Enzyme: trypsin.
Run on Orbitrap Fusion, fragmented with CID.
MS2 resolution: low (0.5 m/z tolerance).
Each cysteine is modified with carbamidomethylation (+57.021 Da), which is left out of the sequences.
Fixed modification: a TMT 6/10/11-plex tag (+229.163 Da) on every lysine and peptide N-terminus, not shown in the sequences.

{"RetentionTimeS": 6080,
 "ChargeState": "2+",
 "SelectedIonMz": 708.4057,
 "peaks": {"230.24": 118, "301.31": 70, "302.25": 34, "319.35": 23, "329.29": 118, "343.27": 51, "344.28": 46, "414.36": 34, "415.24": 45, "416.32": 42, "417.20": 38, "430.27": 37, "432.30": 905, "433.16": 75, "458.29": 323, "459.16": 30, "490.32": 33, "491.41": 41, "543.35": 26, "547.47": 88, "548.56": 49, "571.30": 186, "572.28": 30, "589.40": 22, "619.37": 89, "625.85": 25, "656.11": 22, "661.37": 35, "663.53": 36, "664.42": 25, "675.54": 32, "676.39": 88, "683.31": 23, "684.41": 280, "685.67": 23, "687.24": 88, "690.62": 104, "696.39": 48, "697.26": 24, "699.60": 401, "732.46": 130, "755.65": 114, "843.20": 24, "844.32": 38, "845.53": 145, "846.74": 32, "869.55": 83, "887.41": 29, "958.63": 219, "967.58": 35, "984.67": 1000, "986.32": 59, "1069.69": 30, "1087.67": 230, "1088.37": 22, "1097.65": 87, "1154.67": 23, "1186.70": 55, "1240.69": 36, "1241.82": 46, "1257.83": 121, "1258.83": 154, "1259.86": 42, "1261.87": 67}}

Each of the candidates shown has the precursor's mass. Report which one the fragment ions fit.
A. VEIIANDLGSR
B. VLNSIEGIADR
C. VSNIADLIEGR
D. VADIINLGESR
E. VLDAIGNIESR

Option A, VEIIANDLGSR. Number of matched b and y ions: 18 for A, 4 for B, 4 for C, 5 for D and 6 for E.

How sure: very strong
Assigned peaks: y3 (319.35); b1 (329.29); a2 (430.27); y4 (432.30); y4 isotope (433.16); b2 (458.29); b2 isotope (459.16); a3 (543.35); y5 (547.47); b3 (571.30); b3 isotope (572.28); y6 (661.37); b4 (684.41); prec-H2O++ (699.60); y7 (732.46); b5 (755.65); y8 (845.53); b6 (869.55); y9 (958.63); b7-NH3 (967.58); b7 (984.67); y10 (1087.67); b8 (1097.65); b9 (1154.67); b10 (1241.82)